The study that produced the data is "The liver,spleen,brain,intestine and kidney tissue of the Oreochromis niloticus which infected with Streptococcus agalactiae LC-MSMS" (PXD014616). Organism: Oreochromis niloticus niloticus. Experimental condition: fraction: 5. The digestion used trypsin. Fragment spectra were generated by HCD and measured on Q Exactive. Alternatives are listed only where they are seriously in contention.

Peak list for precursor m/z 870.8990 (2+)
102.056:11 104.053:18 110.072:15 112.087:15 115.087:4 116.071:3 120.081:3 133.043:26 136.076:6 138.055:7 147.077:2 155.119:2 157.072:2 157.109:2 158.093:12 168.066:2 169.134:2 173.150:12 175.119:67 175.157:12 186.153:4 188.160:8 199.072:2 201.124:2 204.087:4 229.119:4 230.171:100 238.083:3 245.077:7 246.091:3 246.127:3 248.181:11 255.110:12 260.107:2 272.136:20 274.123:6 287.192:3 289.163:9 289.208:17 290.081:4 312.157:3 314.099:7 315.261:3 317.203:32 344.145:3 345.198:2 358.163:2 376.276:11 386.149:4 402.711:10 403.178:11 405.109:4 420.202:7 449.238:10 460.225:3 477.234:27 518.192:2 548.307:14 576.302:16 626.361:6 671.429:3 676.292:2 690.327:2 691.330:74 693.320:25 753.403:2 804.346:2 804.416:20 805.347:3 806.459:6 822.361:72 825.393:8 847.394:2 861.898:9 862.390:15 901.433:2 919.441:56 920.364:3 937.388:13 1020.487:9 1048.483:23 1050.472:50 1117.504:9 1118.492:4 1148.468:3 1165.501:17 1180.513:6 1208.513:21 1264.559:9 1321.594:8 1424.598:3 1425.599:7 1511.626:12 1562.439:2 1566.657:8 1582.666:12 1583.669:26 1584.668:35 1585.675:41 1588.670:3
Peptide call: [TMT6plex]-SC[Carbamidomethyl]VDIDEC[Carbamidomethyl]LMNR
ID confidence: confident
Runners-up: none found
Formula: C66[13C]4H118N19[15N]O25S3 | Precursor error: -0.5 ppm | Explained intensity: 72% | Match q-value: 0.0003 | Protein match: Fibrillin-1 (FBN1, A0A669B268) | Protein positions: 741-752 | Residues the ladder does not order: none
Matched peaks: 175.119 (y1+) | 289.163 (y2+) | 420.202 (y3+) | 693.320 (y5+) | 822.361 (y6+) | 937.388 (y7+) | 1050.472 (y8+) | 1165.501 (y9+) | 1264.559 (y10+) | 1424.598 (y11+) | 317.203 (b1+) | 477.234 (b2+) | 576.302 (b3+) | 691.330 (b4+) | 804.416 (b5+) | 919.441 (b6+) | 1048.483 (b7+) | 1208.513 (b8+) | 1321.594 (b9+) | 157.109 (y1-H2O+) | 158.093 (y1-NH3+) | 272.136 (y2-NH3+) | 403.178 (y3-NH3+) | 676.292 (y5-NH3+) | 804.346 (y6-H2O+) | 920.364 (y7-NH3+) | 1148.468 (y9-NH3+) | 901.433 (b6-H2O+) | 289.208 (a1+) | 449.238 (a2+) | 548.307 (a3+) | 1020.487 (a7+) | 1180.513 (a8+) | 861.898 (prec-H2O++) | 862.390 (prec-NH3++) | 201.124 (internal-DI-CO) | 229.119 (internal-DI) | 245.077 (internal-DE) | 246.091 (internal-MN) | 246.127 (internal-C[Carbamidomethyl]L-CO) | 260.107 (internal-C[Carbamidomethyl]V) | 274.123 (internal-C[Carbamidomethyl]L) | 290.081 (internal-EC[Carbamidomethyl]) | 344.145 (internal-DID) | 358.163 (internal-IDE) | 405.109 (internal-DEC[Carbamidomethyl]) | 518.192 (internal-IDEC[Carbamidomethyl]) | 102.056 (E immonium) | 104.053 (M immonium) | 112.087 (R-NH3 immonium) | 133.043 (C(cam) immonium) | 230.171 (tag ion)